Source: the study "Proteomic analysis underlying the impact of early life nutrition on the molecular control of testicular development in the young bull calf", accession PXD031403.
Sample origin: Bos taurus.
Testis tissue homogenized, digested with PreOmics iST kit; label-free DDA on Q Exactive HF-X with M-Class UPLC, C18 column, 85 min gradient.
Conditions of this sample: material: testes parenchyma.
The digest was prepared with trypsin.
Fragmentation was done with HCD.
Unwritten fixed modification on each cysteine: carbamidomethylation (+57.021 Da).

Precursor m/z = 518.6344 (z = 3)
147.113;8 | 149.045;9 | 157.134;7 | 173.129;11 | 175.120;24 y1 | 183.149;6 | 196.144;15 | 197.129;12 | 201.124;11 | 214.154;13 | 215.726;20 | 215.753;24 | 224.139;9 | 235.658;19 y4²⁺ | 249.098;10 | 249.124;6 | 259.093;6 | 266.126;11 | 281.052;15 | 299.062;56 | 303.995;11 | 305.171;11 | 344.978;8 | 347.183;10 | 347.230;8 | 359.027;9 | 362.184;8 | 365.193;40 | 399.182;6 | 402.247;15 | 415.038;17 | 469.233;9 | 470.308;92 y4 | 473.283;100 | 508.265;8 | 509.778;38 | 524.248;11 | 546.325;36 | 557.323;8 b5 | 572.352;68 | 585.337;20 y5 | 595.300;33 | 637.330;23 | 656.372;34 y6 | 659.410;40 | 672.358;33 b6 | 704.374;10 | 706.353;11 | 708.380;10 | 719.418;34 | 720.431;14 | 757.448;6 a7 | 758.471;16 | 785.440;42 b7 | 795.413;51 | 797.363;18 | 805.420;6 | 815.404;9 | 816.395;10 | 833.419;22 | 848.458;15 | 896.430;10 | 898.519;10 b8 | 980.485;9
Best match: KLDVTDLLADPVVR (0.99)
Mods: none
Formula: C69H120N18O22
Precursor mass error: -0.7 ppm
Bond coverage: 7 of 13
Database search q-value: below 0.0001
Protein: Stearoyl-CoA desaturase 5 (SCD5, Q2KIA4)
Probably co-isolated: QHVPLEEFVANLR [z=3] - b2 266.126, b3 365.193, y3 402.247, y4 473.283, y5 572.352, b6 704.374, y6 719.418, b7 833.419, y7 848.458, b8 980.485